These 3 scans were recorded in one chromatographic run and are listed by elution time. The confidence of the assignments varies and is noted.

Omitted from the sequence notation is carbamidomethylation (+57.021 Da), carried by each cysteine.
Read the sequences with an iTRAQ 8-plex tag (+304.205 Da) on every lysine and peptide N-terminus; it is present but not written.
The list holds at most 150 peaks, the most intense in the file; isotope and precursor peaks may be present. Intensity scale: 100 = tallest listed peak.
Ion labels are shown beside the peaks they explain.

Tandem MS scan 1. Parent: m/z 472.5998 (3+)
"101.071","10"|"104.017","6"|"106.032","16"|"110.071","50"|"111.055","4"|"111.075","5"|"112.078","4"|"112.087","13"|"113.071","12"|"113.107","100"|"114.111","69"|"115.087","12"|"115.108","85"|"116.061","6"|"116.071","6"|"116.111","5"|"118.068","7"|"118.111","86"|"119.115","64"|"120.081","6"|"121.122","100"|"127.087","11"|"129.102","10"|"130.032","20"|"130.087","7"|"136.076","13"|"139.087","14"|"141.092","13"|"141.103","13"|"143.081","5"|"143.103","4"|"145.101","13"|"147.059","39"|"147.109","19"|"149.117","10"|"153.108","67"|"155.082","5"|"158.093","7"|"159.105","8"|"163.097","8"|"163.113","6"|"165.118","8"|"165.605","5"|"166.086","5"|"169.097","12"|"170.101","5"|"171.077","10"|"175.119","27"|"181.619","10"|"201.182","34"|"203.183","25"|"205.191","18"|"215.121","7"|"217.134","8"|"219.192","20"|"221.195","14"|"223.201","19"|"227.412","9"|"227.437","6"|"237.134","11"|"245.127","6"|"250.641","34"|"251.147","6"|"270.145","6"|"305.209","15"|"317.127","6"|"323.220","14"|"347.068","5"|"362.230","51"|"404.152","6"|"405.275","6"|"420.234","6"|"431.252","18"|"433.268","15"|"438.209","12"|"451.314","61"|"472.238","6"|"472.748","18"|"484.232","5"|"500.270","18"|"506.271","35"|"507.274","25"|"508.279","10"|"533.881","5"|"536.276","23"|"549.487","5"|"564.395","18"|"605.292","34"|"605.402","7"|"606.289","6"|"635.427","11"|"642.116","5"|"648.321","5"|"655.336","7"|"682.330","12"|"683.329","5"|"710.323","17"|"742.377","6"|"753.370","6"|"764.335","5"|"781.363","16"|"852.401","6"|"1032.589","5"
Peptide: unassigned

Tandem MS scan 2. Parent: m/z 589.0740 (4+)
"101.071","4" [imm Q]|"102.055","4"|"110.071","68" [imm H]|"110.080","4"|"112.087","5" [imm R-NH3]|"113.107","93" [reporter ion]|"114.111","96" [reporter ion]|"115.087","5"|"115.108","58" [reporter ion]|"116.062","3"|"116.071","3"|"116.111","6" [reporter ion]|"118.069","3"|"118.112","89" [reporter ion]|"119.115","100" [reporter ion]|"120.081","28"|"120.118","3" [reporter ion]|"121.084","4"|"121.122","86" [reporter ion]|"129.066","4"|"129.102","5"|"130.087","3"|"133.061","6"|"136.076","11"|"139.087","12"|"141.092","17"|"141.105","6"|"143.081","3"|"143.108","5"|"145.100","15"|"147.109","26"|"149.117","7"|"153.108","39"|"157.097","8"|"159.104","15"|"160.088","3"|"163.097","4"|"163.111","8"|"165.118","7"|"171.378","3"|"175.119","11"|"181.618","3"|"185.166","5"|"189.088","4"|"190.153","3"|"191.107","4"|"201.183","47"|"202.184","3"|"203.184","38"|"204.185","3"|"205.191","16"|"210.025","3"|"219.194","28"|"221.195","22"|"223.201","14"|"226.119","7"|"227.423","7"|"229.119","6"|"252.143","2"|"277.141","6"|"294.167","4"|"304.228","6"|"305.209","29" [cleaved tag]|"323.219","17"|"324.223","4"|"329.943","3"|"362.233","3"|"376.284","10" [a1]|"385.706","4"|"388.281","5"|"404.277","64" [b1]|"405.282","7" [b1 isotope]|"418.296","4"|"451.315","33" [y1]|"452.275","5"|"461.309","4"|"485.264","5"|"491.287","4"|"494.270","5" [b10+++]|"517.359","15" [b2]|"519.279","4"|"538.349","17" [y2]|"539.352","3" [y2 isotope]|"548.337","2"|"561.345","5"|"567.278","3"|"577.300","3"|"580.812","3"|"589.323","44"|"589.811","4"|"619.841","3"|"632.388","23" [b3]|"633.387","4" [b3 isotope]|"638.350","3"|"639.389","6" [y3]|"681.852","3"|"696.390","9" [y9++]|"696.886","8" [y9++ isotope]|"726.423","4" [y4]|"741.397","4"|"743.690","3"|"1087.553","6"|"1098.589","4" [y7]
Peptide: VIDTNDHRPQFSTSK 0.95

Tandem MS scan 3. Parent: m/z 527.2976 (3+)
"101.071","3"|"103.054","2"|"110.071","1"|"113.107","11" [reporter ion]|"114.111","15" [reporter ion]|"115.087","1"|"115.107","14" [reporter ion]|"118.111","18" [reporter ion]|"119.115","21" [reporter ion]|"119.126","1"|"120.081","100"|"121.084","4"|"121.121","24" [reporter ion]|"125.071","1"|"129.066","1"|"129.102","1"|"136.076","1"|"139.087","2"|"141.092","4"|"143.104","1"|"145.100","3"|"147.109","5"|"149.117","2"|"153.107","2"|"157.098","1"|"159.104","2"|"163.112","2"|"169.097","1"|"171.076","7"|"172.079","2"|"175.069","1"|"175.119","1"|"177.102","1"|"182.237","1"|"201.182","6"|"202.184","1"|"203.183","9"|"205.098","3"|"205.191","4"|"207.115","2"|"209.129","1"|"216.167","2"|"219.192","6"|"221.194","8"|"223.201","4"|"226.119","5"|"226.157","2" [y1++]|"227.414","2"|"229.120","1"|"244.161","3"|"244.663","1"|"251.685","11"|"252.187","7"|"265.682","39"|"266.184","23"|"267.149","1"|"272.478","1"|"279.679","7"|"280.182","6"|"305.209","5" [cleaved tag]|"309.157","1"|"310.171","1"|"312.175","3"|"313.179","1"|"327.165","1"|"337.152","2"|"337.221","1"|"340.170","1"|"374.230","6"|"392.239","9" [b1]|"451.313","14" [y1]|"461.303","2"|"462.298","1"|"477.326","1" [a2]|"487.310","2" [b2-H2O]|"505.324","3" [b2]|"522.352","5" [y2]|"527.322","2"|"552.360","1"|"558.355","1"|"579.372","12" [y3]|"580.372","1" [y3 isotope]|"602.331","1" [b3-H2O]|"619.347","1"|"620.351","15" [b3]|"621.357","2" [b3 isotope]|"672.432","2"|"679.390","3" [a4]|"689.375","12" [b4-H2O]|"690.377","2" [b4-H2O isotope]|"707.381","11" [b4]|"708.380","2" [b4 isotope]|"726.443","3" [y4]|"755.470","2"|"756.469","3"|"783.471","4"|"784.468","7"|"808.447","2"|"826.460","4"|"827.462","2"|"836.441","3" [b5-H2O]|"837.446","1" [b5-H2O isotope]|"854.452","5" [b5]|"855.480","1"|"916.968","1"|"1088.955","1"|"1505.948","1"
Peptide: SIDSFFGAK 0.99

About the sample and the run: The sample was prepared from Capra hircus. Experimental condition: strain: Anhui white goat; material: ovary; itraq mix: prepubertal and pubertal ovaries. The protein sample was treated with trypsin for digestion. Mass spectrometer used: Q Exactive HF.